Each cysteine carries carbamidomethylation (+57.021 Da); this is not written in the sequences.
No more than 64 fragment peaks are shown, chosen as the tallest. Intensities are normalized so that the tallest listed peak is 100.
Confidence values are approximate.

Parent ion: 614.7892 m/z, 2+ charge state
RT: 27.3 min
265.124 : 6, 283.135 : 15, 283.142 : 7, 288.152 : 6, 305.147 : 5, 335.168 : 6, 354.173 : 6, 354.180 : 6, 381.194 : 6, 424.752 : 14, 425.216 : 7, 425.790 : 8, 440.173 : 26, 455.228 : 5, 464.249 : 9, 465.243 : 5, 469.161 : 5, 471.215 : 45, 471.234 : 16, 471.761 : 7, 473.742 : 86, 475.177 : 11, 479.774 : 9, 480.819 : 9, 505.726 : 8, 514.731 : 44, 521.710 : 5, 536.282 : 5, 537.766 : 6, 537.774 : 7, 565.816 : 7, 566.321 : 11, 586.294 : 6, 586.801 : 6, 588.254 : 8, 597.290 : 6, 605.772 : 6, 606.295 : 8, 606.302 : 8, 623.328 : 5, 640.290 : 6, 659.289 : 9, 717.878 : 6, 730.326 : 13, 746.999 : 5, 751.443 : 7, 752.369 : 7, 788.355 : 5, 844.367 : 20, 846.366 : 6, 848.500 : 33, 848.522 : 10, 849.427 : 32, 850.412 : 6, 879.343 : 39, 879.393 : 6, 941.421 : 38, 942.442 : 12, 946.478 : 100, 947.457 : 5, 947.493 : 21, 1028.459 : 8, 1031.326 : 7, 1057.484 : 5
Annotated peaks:
y4 588.254
y5 +A 659.289
y6 +A 730.326
y8 +GG 844.367
y9 +P 941.421
y9 2+ 471.215
y10 +S 1028.459
y10 2+ 514.731
b3 +SLS 288.152
y10-H2O 2+ 505.726
internal PGGA 283.142
Possible identities:
- SLSPGGAALGY(ph)R 0.99
Chemical formula: C50H82N15O19P; Matched intensity: 23%; Bond coverage: 6 of 11; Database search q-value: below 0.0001; From protein: RNA-binding protein 15 (RBM15, Q96T37); Position in protein: 292-303; Species: Homo sapiens; Stretches of unproven order: S1-L2, L9-R12

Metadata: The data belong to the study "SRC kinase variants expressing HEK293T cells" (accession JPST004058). organism=Homo sapiens. The sample: strain: HEK293T; material: cell lysate; extract: TiO2 phosphopeptide enrichment. Enzymatic digestion was performed using trypsin.